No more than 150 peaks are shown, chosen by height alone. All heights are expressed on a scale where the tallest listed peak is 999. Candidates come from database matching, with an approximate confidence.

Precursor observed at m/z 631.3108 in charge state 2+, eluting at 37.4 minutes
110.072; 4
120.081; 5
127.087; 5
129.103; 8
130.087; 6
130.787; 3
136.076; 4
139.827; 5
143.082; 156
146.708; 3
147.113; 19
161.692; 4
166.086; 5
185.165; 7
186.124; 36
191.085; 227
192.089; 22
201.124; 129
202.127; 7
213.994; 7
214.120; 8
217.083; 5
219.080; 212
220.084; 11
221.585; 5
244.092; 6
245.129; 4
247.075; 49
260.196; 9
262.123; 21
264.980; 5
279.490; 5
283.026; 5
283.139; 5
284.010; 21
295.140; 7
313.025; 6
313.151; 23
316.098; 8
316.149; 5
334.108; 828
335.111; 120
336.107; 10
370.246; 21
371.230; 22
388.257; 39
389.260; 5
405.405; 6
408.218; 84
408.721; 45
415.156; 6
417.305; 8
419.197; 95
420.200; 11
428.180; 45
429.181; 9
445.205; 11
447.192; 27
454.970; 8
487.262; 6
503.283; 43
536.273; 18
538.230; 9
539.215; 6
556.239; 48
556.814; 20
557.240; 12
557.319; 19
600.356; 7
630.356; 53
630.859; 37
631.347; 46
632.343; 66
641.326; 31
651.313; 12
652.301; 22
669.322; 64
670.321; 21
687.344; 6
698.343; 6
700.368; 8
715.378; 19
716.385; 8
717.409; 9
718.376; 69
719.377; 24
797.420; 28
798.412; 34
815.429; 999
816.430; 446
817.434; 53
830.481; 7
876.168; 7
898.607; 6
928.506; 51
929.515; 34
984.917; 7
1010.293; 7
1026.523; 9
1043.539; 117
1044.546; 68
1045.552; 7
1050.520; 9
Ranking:
1) SMDIPSQDQLK (confidence 99%)
Bonds covered: 8 of 10
Species: Homo sapiens
Residues whose order the peaks leave open: S1-M2, S6-Q7
Peak annotations:
129.103,y1-H2O
130.087,y1-NH3
147.113,y1
191.085,a2
192.089,a2 iso1
219.080,b2
220.084,b2 iso1
244.092,int(QD)
247.075,int(MD)
260.196,y2
295.140,int(PSQ-H2O)
313.151,int(PSQ)
316.098,b3-H2O
334.108,b3
335.111,b3 iso1
370.246,y3-H2O
371.230,y3-NH3
388.257,y3
389.260,y3 iso1
408.218,y7^2
408.721,y7^2 iso1
419.197,a4
420.200,a4 iso1
428.180,int(PSQD)
429.181,int(PSQD) iso1
447.192,b4
503.283,y4
556.239,int(PSQDQ)
557.240,int(PSQDQ) iso1
669.322,int(PSQDQL)
670.321,int(PSQDQL) iso1
700.368,y6-H2O
718.376,y6
719.377,y6 iso1
797.420,y7-H2O
815.429,y7
816.430,y7 iso1
817.434,y7 iso2
928.506,y8
929.515,y8 iso1
1043.539,y9
1044.546,y9 iso1
1045.552,y9 iso2

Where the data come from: In terms of species, the sample is from Homo sapiens. Fragmentation technique: HCD.